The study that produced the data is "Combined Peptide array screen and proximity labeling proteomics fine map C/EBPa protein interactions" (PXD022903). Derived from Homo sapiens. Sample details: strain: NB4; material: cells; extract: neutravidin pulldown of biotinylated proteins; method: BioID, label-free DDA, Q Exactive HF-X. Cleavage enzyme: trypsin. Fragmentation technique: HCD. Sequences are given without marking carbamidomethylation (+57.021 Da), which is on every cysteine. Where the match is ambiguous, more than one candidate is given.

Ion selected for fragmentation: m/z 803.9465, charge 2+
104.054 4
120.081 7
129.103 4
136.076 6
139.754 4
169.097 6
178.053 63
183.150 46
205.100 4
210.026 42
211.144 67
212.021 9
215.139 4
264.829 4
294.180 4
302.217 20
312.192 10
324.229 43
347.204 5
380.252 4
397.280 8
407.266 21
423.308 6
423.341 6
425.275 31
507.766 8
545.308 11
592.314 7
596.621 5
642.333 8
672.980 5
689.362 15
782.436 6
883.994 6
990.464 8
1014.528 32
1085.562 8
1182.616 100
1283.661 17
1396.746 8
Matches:
1. PLLTPAPLDSGPGPFK	very strong, 99%
Matched intensity: 68%
Cleavages seen: 8 of 15
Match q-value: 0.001
Source protein: Histone-lysine N-methyltransferase 2C (KMT2C, Q8NEZ4)
Residues: 2029-2044
Taxon: Homo sapiens
Order not fixed by the main ion series: P1-L2, P7-D9, S10-G11, P12-P14, F15-K16
Interpreted peaks: y12 (1182.616) | b2 (211.144) | a2 (183.150) | b3 (324.229) | y10 (1014.528) | b4 (425.275) | b4-H2O (407.266) | y13 (1283.661) | y7 (689.362) | y5 (545.308) | LTP internal (312.192) | y14 (1396.746) | a4 (397.280) | y13²⁺ (642.333) | y10²⁺ (507.766) | y11 (1085.562) | imm F (120.081) | PA internal (169.097) | y2 (294.180) | y1-H2O (129.103) | LT internal (215.139)